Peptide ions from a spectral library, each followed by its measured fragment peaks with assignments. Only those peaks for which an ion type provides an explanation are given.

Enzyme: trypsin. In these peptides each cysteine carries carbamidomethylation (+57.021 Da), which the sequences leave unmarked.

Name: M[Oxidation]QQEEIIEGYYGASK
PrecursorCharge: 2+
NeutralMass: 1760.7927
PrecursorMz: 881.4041
Mz: [129.102, 136.076, 147.113, 212.103, 216.136, 234.144, 240.098, 257.125, 258.110, 259.075, 276.102, 305.182, 340.163, 362.203, 387.154, 404.162, 525.266, 533.203, 662.242, 688.333, 745.353, 775.325, 874.396, 987.477, 1100.560, 1229.595, 1358.643, 1359.654, 1469.677, 1486.710, 1487.707]
i: [12, 17, 8, 14, 7, 35, 11, 7, 11, 30, 87, 28, 12, 70, 8, 64, 70, 30, 30, 10, 70, 11, 100, 94, 46, 55, 30, 41, 13, 10, 16]
ann: ["y(1)-H2O", "imm(Y)", "y(1)", "b(2)-CH4SO", "y(2)-H2O", "y(2)", "internal QE-H2O", "internal QQ", "internal QE", "b(2)-NH3", "b(2)", "y(3)", "b(3)-CH4SO", "y(4)", "internal QEE", "b(3)", "y(5)", "b(4)", "b(5)", "y(6)", "y(7)", "b(6)", "y(8)", "y(9)", "y(10)", "y(11)", "y(12)", "y(12) iso1", "y(13)-NH3", "y(13)", "y(13) iso1"]
P(correct): 0.99